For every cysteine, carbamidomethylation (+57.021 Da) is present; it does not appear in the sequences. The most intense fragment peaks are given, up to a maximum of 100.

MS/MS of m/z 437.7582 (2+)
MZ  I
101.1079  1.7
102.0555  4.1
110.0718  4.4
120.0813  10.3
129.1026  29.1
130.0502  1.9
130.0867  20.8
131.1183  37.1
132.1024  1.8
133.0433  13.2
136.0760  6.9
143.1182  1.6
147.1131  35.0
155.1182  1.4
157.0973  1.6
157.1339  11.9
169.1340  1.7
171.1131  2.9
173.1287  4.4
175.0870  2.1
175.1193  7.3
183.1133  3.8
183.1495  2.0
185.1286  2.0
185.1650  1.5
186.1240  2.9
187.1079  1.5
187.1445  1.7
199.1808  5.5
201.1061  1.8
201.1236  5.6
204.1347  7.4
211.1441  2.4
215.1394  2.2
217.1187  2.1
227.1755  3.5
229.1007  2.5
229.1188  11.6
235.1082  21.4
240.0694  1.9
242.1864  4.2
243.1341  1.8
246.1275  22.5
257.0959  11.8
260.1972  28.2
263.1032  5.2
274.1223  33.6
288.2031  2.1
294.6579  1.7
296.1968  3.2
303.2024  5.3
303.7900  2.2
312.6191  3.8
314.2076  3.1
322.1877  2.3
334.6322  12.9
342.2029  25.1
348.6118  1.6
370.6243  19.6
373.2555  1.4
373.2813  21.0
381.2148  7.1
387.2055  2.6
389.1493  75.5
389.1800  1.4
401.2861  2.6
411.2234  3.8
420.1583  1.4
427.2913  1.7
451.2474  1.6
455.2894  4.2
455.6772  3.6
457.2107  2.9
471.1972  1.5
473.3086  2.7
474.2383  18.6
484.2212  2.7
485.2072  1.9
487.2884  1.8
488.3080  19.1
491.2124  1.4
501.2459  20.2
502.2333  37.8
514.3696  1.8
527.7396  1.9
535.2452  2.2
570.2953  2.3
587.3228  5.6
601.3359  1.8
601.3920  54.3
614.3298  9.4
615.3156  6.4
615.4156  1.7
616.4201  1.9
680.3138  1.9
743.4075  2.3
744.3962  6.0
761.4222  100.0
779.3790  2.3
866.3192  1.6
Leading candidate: ICLDILK
Assignment confidence: 90%
Other possibilities: ICLDIIK [5%]
These differ only by I and L, which have the same mass.
Elemental formula: C39H71N9O11S
Calculated monoisotopic mass: 873.4994 Da
Precursor error: +2.8 ppm
Share of listed intensity explained: 66%
Backbone bonds with an ion: 6 of 6
Order taken from the database: none
Annotation for the leading candidate: 147.1131 is y1, 260.1972 is y2, 373.2813 is y3, 488.3080 is y4, 601.3920 is y5, 761.4222 is y6, 381.2148 is y6 2+, 274.1223 is b2, 387.2055 is b3, 502.2333 is b4, 615.3156 is b5, 129.1026 is y1-H2O, 130.0867 is y1-NH3, 242.1864 is y2-H2O, 743.4075 is y6-H2O, 744.3962 is y6-NH3, 484.2212 is b4-H2O, 246.1275 is a2, 474.2383 is a4, 587.3228 is a5, 199.1808 is internal IL-CO, 201.1236 is internal LD-CO, 227.1755 is internal IL, 229.1188 is internal LD, 342.2029 is internal LDI, 389.1493 is internal CLD, 455.2894 is internal LDIL, 101.1079 is immonium K, 133.0433 is immonium C(cam)

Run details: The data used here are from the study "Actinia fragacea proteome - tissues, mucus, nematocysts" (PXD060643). Sample species: Actinia fragacea. Enzyme: trypsin. Instrument: Q Exactive HF; fragmentation: HCD.